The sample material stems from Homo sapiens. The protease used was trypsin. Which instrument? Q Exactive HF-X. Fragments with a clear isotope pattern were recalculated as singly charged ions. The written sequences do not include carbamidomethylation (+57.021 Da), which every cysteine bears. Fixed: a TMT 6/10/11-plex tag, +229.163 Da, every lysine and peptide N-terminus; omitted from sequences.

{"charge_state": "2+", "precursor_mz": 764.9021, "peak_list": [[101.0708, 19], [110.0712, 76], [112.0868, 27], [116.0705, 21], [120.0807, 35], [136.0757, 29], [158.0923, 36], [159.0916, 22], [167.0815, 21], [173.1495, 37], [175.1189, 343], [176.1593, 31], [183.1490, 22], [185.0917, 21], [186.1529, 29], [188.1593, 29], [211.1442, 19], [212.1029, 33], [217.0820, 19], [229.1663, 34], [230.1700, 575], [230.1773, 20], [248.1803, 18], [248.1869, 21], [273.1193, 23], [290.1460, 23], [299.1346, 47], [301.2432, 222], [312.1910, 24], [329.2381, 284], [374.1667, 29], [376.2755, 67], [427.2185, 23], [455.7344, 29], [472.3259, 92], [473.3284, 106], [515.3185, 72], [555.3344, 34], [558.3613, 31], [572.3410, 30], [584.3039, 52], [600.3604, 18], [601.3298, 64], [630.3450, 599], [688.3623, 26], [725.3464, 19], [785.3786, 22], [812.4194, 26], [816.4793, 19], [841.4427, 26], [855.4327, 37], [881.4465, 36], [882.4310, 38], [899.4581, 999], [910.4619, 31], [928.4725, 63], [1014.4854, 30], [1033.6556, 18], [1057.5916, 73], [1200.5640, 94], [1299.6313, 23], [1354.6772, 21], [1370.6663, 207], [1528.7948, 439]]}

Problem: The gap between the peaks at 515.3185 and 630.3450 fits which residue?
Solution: The distance between the peaks is 115.0265, which fits the residue mass of aspartate (D), 115.0269.

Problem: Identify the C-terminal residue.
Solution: Arginine, R.

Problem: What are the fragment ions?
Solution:
112.0868: imm R-17
158.0923: y1-17
159.0916: imm W
167.0815: int(SP-18)
175.1189: y1
183.1490: int(PL-28)
185.0917: int(SP)
211.1442: int(PL)
212.1029: int(PN)
217.0820: int(TD)
230.1700: cleaved tag
273.1193: y2-17
290.1460: y2
299.1346: int(PNS)
301.2432: a1
312.1910: int(PLT)
329.2381: b1
374.1667: y3-17
427.2185: int(PLTD)
515.3185: b2
584.3039: y5-17
601.3298: y5
630.3450: b3
688.3623: y6
785.3786: y7-17
841.4427: b5
881.4465: y8-18
882.4310: y8-17
899.4581: y8
910.4619: b6-18
928.4725: b6
1014.4854: y9
1200.5640: y10
1354.6772: b10
1528.7948: parent

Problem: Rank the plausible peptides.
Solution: VWDPNSPLTDR [0.99]

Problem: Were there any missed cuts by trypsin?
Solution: No, none.

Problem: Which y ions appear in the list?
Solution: y1, y2, y5, y6, y8, y9 and y10.